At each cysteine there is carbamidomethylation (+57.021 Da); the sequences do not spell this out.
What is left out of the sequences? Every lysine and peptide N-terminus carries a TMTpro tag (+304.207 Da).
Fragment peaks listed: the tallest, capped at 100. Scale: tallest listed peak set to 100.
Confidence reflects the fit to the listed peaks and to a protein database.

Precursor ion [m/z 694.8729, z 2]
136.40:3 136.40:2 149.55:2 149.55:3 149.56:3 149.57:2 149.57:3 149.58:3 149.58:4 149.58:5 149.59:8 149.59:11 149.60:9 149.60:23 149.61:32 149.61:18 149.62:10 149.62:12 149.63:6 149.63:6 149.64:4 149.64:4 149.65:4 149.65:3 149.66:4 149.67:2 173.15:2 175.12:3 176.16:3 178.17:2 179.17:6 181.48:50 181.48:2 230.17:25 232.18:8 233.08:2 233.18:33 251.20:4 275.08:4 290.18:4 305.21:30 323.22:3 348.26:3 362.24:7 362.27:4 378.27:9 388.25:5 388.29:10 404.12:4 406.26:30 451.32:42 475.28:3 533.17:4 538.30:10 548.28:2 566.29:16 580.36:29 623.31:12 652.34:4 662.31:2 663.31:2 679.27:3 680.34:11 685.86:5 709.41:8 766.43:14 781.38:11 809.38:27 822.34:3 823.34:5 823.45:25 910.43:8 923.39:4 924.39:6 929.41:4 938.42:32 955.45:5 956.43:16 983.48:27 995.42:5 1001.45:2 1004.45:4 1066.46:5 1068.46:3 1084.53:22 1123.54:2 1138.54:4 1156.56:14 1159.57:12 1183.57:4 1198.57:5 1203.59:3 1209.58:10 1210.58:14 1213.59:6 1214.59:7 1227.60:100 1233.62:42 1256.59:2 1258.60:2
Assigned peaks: 451.32 [y1], 580.36 [y2], 709.41 [y3], 766.43 [y4], 823.45 [y5], 983.48 [y6], 406.26 [b1], 566.29 [b2], 623.31 [b3], 680.34 [b4], 809.38 [b5], 938.42 [b6], 548.28 [b2-H2O], 378.27 [a1], 538.30 [a2], 652.34 [a4], 781.38 [a5], 910.43 [a6], 685.86 [p-H2O^2], 275.08 [int(CGG)], 404.12 [int(CGGE)], 305.21 [whole tag]
Top candidate: TCGGEEK (firm)
Modifications: only the fixed ones | Calculated monoisotopic mass: 1387.7263 Da | Bond coverage: 6 of 6 | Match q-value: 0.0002 | Species: Mus musculus | Precursor neutral mass: 1387.731 Da | Order not fixed by the main ion series: none

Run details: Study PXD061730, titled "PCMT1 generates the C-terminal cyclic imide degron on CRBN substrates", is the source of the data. Species in the dataset: Homo sapiens and Mus musculus. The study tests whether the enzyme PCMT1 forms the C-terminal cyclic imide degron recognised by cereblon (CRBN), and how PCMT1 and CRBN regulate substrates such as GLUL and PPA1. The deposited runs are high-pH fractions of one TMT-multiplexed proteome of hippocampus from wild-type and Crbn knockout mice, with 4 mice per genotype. Digestion was done with trypsin. Data were collected with HCD fragmentation on Orbitrap Eclipse.